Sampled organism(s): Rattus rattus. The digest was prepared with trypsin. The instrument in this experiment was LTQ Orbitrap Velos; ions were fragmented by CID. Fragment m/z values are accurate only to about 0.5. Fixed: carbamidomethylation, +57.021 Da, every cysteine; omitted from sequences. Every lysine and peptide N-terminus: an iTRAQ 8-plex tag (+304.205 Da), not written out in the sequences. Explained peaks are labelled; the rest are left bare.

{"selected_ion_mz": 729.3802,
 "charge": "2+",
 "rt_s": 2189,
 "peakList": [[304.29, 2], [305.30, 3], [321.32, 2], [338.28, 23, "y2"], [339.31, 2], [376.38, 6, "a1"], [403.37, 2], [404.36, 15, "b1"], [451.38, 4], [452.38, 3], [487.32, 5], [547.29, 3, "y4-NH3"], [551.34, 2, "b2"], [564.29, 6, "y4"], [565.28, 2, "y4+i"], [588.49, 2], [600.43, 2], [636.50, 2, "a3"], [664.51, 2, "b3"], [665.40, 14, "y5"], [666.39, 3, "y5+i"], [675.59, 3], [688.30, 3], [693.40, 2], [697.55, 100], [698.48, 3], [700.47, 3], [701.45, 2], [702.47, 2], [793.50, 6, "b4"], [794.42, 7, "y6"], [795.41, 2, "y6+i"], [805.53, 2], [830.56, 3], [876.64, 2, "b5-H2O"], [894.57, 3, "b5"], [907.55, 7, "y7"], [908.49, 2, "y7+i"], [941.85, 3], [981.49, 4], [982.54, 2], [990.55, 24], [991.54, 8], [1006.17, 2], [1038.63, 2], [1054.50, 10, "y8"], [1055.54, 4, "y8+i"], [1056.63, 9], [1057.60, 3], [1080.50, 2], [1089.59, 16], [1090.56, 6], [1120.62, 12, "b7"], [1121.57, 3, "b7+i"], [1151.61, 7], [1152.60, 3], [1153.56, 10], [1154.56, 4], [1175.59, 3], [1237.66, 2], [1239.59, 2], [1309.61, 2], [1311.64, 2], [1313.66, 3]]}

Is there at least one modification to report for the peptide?
Yes, list oxidation on M2.

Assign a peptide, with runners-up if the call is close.
  VM[Oxidation]LETPEYR, 0.99

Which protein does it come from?
Fam49b protein (Cyrib, B2GUZ9, Rattus norvegicus), residues 233 to 241 (not unique: other genes encoding it, 1).

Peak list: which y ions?
y2, y4, y5, y6, y7 and y8.